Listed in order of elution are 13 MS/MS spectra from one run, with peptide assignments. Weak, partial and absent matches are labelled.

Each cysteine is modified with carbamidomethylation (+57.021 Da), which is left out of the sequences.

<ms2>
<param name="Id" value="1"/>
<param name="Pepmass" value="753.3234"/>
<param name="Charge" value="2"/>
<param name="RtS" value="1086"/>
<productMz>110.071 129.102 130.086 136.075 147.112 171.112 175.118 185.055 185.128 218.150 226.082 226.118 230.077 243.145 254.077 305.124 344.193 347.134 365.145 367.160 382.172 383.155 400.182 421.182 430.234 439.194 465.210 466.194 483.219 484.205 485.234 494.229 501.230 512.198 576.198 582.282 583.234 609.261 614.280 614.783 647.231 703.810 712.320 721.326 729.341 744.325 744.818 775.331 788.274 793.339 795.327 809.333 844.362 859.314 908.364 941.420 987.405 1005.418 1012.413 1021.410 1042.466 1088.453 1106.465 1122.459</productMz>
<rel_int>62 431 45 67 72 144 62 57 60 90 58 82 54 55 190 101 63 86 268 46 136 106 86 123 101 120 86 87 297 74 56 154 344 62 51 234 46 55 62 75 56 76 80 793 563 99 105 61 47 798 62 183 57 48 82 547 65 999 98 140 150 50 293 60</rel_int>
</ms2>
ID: [Acetyl]-DNKTPDPSDM[Oxidation]EAK
ID confidence: 60%
Lower-ranked matches: DNK[Acetyl]TPDPSDM[Oxidation]EAK (confidence 25%); another sequence or form (confidence 15%)
Measured neutral mass: 1504.632 Da
Peak assignments for the first candidate: y1-H2O = 129.102, y1-NH3 = 130.086, y1 = 147.112, y2 = 218.150, NK internal = 243.145, b2-H2O = 254.077, NKT internal = 344.193, b3-H2O = 382.172, b3-NH3 = 383.155, b3 = 400.182, b4-H2O = 483.219, b4-NH3 = 484.205, y4 = 494.229, b4 = 501.230, PDPSD internal = 512.198, PSDM[Oxidation]E internal = 576.198, PSDM[Oxidation]EA internal = 647.231, prec-CH4SO(2+) = 721.326, y7-CH4SO = 729.341, prec-H2O(2+) = 744.325, prec-NH3(2+) = 744.818, y7-H2O = 775.331, y7 = 793.339, y8-CH4SO = 844.362, y8 = 908.364, y9-CH4SO = 941.420, y9-H2O = 987.405, y9 = 1005.418, b9 = 1012.413, y10-CH4SO = 1042.466, y10-H2O = 1088.453, y10 = 1106.465

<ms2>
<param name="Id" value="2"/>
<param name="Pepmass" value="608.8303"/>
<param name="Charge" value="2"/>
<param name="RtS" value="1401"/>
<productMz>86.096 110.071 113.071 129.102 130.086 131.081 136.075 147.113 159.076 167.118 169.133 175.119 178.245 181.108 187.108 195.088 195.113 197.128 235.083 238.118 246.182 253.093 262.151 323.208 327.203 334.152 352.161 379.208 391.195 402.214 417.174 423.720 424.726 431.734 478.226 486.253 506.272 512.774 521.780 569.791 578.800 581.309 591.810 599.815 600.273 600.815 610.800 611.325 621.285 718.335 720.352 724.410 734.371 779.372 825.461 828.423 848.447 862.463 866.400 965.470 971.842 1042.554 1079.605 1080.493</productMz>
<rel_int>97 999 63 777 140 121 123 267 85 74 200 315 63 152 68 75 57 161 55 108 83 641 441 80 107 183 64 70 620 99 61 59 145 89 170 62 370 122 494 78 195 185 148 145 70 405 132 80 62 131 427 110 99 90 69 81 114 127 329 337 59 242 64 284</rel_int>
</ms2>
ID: GTPVKIE[Methyl]SESR
ID confidence: 85%
Lower-ranked matches: another sequence or form (confidence 15%)
Modifications: methylation on E7
Explained intensity: 28%
Backbone bonds with an ion: 8 of 10
Measured neutral mass: 1215.646 Da
Peak assignments: imm. L/I = 86.096, a2 = 131.081, b2 = 159.076, y1 = 175.119, b3-H2O = 238.118, y2 = 262.151, y3 = 391.195, y7(2+) = 431.734, y4 = 478.226, b10-H2O(2+) = 512.774, b10(2+) = 521.780, prec-H2O(2+) = 599.815, y5 = 621.285, y6 = 734.371, y7 = 862.463, b10 = 1042.554

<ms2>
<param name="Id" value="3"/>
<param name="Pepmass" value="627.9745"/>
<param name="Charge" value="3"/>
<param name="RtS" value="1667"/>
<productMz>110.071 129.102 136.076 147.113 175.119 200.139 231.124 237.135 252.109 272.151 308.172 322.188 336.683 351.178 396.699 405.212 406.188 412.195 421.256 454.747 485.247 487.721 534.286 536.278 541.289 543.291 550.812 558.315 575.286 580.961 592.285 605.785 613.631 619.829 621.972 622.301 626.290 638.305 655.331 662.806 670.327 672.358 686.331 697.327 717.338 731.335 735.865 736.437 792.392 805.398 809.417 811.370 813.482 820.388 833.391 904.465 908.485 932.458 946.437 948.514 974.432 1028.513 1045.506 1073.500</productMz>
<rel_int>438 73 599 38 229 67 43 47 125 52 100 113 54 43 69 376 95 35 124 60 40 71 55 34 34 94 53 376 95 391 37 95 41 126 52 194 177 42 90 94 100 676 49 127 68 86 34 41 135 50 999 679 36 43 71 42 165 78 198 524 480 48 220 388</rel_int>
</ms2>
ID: [Delta:H(2)C(2)]-DNRVDANYVHNHVFR
ID confidence: 50%
Lower-ranked matches: another sequence or form (confidence 50%)
Measured neutral mass: 1880.902 Da
Peak assignments: imm. H = 110.071, imm. Y = 136.076, y1 = 175.119, VH internal = 237.135, HN internal = 252.109, y2 = 322.188, y5(2+) = 336.683, VHN internal = 351.178, y6-NH3(2+) = 396.699, y6(2+) = 405.212, b7(2+) = 406.188, b3 = 412.195, y3 = 421.256, y7(2+) = 454.747, NRVD internal = 485.247, b8(2+) = 487.721, y8(2+) = 536.278, y4-NH3 = 541.289, y4 = 558.315, y14(3+) = 580.961, b10(2+) = 605.785, prec-H2O(3+) = 621.972, prec-NH3(3+) = 622.301, b5 = 626.290, y5-NH3 = 655.331, b11(2+) = 662.806, y5 = 672.358, y11(2+) = 686.331, b6 = 697.327, b12(2+) = 731.335, y12(2+) = 735.865, y6-NH3 = 792.392, y13-NH3(2+) = 805.398, y6 = 809.417, b7 = 811.370, y7 = 908.485, a8 = 946.437, b8 = 974.432, a9 = 1045.506, b9 = 1073.500

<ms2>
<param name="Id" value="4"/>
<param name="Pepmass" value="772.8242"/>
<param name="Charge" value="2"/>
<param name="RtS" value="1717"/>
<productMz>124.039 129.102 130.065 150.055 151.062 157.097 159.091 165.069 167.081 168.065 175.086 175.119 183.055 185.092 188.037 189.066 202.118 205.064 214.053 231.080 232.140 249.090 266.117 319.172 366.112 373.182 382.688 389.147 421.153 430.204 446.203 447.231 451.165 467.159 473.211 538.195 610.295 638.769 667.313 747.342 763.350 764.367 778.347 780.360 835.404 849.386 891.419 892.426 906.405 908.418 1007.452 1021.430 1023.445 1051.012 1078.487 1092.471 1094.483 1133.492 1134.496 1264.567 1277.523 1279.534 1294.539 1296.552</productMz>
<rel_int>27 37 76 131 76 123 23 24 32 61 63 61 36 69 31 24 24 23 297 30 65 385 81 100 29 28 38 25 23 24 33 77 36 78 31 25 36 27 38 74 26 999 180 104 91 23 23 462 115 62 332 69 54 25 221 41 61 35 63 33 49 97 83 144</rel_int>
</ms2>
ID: TM[Oxidation]W[Dioxidation]ADGAPGYQSGR
ID confidence: 90%
Lower-ranked matches: none found
Modifications: oxidation on M2 and dioxidation on W3
Explained intensity: 60%
Backbone bonds with an ion: 12 of 13
Measured neutral mass: 1543.634 Da
Peak assignments: imm. W = 159.091, y1 = 175.119, b2-CH4SO = 185.092, b2-H2O = 231.080, y2 = 232.140, b2 = 249.090, y3 = 319.172, M[Oxidation]W[Dioxidation] internal = 366.112, y7(2+) = 382.688, y4-NH3 = 430.204, PGYQ internal = 446.203, y4 = 447.231, b3 = 467.159, b4 = 538.195, y5 = 610.295, y6 = 667.313, y7-NH3 = 747.342, y7 = 764.367, y8 = 835.404, y9 = 892.426, y10 = 1007.452, y11 = 1078.487, y12-NH3 = 1279.534, y12 = 1296.552

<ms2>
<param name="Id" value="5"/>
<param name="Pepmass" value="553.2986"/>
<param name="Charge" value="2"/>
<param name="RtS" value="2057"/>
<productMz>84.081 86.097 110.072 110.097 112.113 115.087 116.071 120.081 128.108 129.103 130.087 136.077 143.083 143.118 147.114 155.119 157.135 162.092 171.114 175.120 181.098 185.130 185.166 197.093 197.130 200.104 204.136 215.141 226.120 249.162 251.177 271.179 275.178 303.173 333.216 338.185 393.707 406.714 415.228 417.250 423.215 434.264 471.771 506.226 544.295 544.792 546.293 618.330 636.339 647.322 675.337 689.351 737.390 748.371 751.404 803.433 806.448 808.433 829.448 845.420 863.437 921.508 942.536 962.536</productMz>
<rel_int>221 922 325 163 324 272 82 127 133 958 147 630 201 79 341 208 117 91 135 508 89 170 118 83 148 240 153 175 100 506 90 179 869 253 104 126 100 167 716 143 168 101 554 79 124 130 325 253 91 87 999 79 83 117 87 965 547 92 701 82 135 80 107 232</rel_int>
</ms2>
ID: unidentified
Measured neutral mass: 1104.583 Da

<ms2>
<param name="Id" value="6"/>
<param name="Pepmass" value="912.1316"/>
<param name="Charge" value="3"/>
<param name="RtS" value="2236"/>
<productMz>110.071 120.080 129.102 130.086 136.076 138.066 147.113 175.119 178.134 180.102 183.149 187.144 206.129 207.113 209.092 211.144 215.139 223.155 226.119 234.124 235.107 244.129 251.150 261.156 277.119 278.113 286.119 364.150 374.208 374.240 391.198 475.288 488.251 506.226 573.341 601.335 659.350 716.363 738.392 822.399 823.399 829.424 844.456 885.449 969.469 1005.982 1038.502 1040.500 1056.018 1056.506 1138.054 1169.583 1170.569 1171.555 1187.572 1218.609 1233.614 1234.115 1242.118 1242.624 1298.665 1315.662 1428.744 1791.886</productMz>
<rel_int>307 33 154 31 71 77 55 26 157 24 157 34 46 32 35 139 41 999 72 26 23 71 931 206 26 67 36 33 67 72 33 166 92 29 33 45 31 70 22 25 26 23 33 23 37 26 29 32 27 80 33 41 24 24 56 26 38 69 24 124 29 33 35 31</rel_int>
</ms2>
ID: HLPIYNLDKNNDKISFEW[Dioxidation]TINK
ID confidence: 85%
Lower-ranked matches: another sequence or form (confidence 15%)
Modifications: dioxidation on W18
Explained intensity: 81%
Backbone bonds with an ion: 11 of 21
Measured neutral mass: 2733.373 Da
Peak assignments: imm. H = 110.071, imm. F = 120.080, y1-H2O = 129.102, y1-NH3 = 130.086, imm. Y = 136.076, y1 = 147.113, LP-CO internal = 183.149, TI-CO internal = 187.144, SF-CO internal = 207.113, LP internal = 211.144, TI internal = 215.139, a2 = 223.155, SF internal = 235.107, y2-NH3 = 244.129, b2 = 251.150, y2 = 261.156, FE internal = 277.119, YN internal = 278.113, SFE internal = 364.150, PIY internal = 374.208, y3 = 374.240, IYN internal = 391.198, y4 = 475.288, PIYN internal = 488.251, YNLD internal = 506.226, PIYNL internal = 601.335, PIYNLD internal = 716.363, b6 = 738.392, y6 = 822.399, y6 M+1 = 823.399, y7 = 969.469, y17(2+) = 1056.018, y8 = 1056.506, y9 = 1169.583, y20-H2O(2+) = 1233.614, y20-NH3(2+) = 1234.115, y20(2+) = 1242.624

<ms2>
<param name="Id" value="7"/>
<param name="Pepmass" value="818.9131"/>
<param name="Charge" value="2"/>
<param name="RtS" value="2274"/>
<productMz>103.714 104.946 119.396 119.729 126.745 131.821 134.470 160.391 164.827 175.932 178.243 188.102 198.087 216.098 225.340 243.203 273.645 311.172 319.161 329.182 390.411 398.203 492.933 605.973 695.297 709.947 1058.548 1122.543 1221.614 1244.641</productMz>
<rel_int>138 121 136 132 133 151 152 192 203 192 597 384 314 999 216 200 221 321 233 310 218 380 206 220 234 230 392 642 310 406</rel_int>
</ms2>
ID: NTLSVSGGLLM[Oxidation]QTN[Deamidated]GK
ID confidence: 80%
Lower-ranked matches: another sequence or form (confidence 20%)
Measured neutral mass: 1635.812 Da
Peak assignments: a2 = 188.102, b2-H2O = 198.087, b2 = 216.098, b3-H2O = 311.172, y3 = 319.161, b3 = 329.182, b4-H2O = 398.203, y6 = 695.297, y11-CH4SO = 1058.548, y11 = 1122.543, y12 = 1221.614, y13-CH4SO = 1244.641

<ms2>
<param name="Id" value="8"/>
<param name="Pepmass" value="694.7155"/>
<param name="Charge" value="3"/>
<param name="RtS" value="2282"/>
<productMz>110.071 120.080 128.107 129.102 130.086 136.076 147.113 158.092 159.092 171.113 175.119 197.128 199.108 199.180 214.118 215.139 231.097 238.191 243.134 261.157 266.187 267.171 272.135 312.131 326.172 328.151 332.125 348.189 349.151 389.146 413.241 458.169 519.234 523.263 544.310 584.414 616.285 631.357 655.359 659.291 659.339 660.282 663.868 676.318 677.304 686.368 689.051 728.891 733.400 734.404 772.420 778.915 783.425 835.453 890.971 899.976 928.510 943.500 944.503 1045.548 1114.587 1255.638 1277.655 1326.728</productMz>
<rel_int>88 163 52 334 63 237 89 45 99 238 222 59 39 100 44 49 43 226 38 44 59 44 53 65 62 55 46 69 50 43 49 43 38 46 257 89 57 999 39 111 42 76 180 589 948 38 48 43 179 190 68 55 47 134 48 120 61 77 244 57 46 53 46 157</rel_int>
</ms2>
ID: [Acetyl]-IKELTEPETVKLDPVSNK
ID confidence: 65%
Lower-ranked matches: IK[Acetyl]ELTEPETVKLDPVSNK (confidence 25%); another sequence or form (confidence 10%)
Measured neutral mass: 2081.125 Da
Peak assignments for the first candidate: a1 = 128.107, y1-H2O = 129.102, y1-NH3 = 130.086, y1 = 147.113, y2 = 261.157, b2-H2O = 266.187, b2-NH3 = 267.171, LDP internal = 326.172, TEP internal = 328.151, y3 = 348.189, b3 = 413.241, y5 = 544.310, y12-NH3(2+) = 655.359, y6 = 659.339, y12(2+) = 663.868, y7 = 772.420, y14(2+) = 778.915, y15(2+) = 835.453, y16-H2O(2+) = 890.971, y16(2+) = 899.976, y12 = 1326.728

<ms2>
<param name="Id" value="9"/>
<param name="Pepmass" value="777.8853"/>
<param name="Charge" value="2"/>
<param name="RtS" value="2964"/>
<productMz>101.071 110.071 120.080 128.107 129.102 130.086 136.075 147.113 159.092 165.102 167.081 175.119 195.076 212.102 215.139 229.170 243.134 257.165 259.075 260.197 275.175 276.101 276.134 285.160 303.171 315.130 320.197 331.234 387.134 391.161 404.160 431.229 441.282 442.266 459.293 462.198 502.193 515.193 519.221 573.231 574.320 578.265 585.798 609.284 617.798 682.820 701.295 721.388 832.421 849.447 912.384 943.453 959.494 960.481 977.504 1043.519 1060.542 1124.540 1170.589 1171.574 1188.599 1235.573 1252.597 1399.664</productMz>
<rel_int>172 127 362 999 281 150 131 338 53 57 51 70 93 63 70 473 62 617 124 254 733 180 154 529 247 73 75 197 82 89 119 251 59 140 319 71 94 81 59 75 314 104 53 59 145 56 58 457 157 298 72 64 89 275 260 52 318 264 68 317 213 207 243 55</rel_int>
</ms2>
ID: [Acetyl]-LFQM[Oxidation]QQFDQALK
ID confidence: 85%
Lower-ranked matches: another sequence or form (confidence 15%)
Modifications: acetylation on the N-terminus and oxidation on M4
Explained intensity: 74%
Backbone bonds with an ion: 11 of 11
Measured neutral mass: 1553.756 Da
Peak assignments: imm. Q = 101.071, imm. F = 120.080, a1 = 128.107, y1-H2O = 129.102, y1-NH3 = 130.086, y1 = 147.113, y2 = 260.197, a2 = 275.175, QM[Oxidation] internal = 276.101, FQ internal = 276.134, b2-H2O = 285.160, b2 = 303.171, DQA internal = 315.130, y3 = 331.234, QFD internal = 391.161, QM[Oxidation]Q internal = 404.160, b3 = 431.229, y4-H2O = 441.282, y4-NH3 = 442.266, y4 = 459.293, FDQA internal = 462.198, QQFD internal = 519.221, y5 = 574.320, b4 = 578.265, y10-H2O(2+) = 617.798, y6 = 721.388, y7-NH3 = 832.421, y7 = 849.447, y8-H2O = 959.494, y8-NH3 = 960.481, y8 = 977.504, y9-CH4SO = 1060.542, y9 = 1124.540, y10-CH4SO = 1188.599, y10-NH3 = 1235.573, y10 = 1252.597, y11 = 1399.664

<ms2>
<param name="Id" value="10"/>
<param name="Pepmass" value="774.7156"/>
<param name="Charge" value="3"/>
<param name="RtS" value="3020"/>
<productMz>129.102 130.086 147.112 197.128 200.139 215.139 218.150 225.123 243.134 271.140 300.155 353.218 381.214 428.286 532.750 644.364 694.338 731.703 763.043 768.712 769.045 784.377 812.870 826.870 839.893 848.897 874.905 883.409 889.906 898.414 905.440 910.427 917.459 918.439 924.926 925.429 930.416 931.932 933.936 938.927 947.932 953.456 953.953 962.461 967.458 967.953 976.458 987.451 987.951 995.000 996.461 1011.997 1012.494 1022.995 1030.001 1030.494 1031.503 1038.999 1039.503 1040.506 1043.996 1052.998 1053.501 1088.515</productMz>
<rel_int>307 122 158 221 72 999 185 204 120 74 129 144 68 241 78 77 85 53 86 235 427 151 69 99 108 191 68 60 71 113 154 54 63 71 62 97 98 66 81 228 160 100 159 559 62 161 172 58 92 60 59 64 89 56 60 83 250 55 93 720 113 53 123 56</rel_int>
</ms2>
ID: EIGVNLESLAVQNCISEPLAK, carrying a calcium ion in place of two protons (+37.947 Da) at an undetermined site
ID confidence: 90%
Lower-ranked matches: none found
Measured neutral mass: 2321.125 Da
Peak assignments: y1-H2O = 129.102, y1-NH3 = 130.086, y1 = 147.112, y2-H2O = 200.139, a2 = 215.139, y2 = 218.150, b2-H2O = 225.123, b2 = 243.134, GVN internal = 271.140, b3 = 300.155, b4-H2O = 381.214, y4 = 428.286, y6 = 644.364, y20(3+) = 731.703, prec-H2O(3+) = 768.712, prec-NH3(3+) = 769.045, y15-H2O(2+) = 839.893, y15(2+) = 848.897, y16(2+) = 905.440, y17-H2O(2+) = 953.456, y17-NH3(2+) = 953.953, y17(2+) = 962.461, y18(2+) = 1011.997, y18(2+) M+1 = 1012.494, y19(2+) = 1040.506

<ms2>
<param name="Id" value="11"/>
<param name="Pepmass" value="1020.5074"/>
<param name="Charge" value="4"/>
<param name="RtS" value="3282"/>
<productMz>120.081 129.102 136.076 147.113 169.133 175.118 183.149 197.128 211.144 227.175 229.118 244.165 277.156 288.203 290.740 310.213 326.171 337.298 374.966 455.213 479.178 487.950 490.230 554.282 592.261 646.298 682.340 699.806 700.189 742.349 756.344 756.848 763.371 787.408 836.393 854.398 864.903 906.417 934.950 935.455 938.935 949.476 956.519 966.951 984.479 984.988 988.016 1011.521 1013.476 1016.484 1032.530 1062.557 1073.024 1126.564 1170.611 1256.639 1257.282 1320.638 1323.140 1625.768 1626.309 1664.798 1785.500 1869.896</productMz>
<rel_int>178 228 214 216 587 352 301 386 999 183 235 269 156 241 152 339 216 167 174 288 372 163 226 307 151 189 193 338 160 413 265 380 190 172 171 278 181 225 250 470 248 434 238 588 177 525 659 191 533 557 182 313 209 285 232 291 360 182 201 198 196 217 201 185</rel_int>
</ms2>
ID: IPVPDLEVQGDKDDADLLIVGFGSTYGHLYSAM[Oxidation]QELR at M+1
ID confidence: 90%
Lower-ranked matches: none found
Modifications: oxidation on M33
Explained intensity: 54%
Backbone bonds with an ion: 15 of 36
Measured neutral mass: 4078.000 Da (M+1 peak)
Peak assignments: imm. F = 120.081, imm. Y = 136.076, y1 = 175.118, a2 = 183.149, b2 = 211.144, y2 = 288.203, b3 = 310.213, PDL internal = 326.171, PDLE internal = 455.213, PDLEV internal = 554.282, PDLEVQ internal = 682.340, y12(2+) = 742.349, y6 = 763.371, y14(2+) = 836.393, b16(2+) = 854.398, y15(2+) = 864.903, y17-CH4SO(2+) = 934.950, y17-CH4SO(2+) M+1 = 935.455, y8-CH4SO = 949.476, y17(2+) = 966.951, y18-CH4SO(2+) = 984.479, y18-CH4SO(2+) M+1 = 984.988, y8 = 1013.476, y18(2+) = 1016.484, y9-CH4SO = 1062.557, y19(2+) = 1073.024, y9 = 1126.564, y11-CH4SO = 1256.639, y11 = 1320.638, y15-CH4SO = 1664.798

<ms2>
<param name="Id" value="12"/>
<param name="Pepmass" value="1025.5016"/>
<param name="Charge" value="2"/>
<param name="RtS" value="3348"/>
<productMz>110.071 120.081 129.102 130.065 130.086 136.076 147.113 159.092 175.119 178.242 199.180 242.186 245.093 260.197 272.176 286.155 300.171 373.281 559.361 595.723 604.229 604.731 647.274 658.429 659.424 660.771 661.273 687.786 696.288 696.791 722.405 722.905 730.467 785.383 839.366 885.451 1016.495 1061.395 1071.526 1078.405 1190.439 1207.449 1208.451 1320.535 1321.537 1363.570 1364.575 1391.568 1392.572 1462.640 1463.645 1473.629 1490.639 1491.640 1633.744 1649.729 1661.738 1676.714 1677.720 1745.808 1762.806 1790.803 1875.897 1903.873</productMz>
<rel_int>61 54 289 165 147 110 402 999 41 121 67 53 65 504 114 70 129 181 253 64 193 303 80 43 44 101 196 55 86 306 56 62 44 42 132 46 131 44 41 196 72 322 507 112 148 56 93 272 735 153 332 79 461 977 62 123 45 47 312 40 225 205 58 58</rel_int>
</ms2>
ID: none found
Measured neutral mass: 2048.989 Da

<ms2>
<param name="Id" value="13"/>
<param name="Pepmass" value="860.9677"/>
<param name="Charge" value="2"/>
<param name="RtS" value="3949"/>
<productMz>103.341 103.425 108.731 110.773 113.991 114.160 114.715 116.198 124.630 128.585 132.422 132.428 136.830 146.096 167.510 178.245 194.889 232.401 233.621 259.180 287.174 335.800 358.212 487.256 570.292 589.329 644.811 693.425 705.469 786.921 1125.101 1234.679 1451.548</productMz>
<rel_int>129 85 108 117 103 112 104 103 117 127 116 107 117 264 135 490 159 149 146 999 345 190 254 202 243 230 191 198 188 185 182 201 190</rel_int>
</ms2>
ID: [Delta:H(2)C(2)]-LFAETVANIFSANGIK
ID confidence: 40%
Lower-ranked matches: another sequence or form (confidence 60%)
Measured neutral mass: 1719.921 Da
Peak assignments: a2 = 259.180, b2 = 287.174, b3 = 358.212, b4 = 487.256, b5-H2O = 570.292, y6 = 589.329, y12 = 1234.679

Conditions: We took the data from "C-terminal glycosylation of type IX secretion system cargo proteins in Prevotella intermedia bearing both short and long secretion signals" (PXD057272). The material is from Prevotella intermedia ATCC 25611 = DSM 20706. The sample: strain: ATCC 25611; medium: brain-heart infusion and tryptic soy broth with hemin, vitamin K and cysteine; time: 24 h growth. Enzyme: trypsin. Note that the instrument was Orbitrap Fusion Lumos.